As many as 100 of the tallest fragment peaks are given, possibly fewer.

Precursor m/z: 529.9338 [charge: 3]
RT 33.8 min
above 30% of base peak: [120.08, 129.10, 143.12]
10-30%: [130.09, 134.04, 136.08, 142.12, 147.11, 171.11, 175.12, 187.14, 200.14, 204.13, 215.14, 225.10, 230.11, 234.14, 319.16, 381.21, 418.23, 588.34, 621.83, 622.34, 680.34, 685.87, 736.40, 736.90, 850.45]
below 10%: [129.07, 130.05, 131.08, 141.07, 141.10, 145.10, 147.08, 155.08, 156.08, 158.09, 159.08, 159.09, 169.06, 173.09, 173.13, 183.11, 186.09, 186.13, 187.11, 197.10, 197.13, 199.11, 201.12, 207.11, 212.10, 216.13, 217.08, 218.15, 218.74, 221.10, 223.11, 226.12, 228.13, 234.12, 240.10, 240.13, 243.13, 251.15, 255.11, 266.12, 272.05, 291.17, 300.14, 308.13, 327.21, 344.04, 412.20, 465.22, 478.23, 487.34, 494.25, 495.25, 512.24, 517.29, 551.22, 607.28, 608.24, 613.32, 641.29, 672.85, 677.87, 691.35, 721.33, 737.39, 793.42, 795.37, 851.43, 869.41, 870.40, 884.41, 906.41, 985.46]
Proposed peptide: GIQGGTSHGLGQNFSK, probability 99%
Theoretical neutral mass: 1586.7801 Da
Matched intensity: 38%
Order not shown by the fragments: G1-I2, Q3-S7, G11-Q12
Fragment annotation: immonium F at 120.08, y1-H2O at 129.10, y1-NH3 at 130.09, a2 at 143.12, y1 at 147.11, b2 at 171.11, y2-H2O at 216.13, int(GLG) at 228.13, y2 at 234.14, y3 at 381.21, y4-NH3 at 478.23, y9²⁺ at 494.25, y4 at 495.25, y6 at 680.34, b8-NH3 at 721.33, y7 at 793.42, b9 at 795.37, y8 at 850.45

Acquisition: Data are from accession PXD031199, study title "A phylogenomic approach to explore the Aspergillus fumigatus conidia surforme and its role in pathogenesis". Recorded for this sample: material: conidial surface peptides (trypsin shaving); medium: potato dextrose agar. The proteins had been digested by trypsin. The peptides were measured on Q Exactive HF.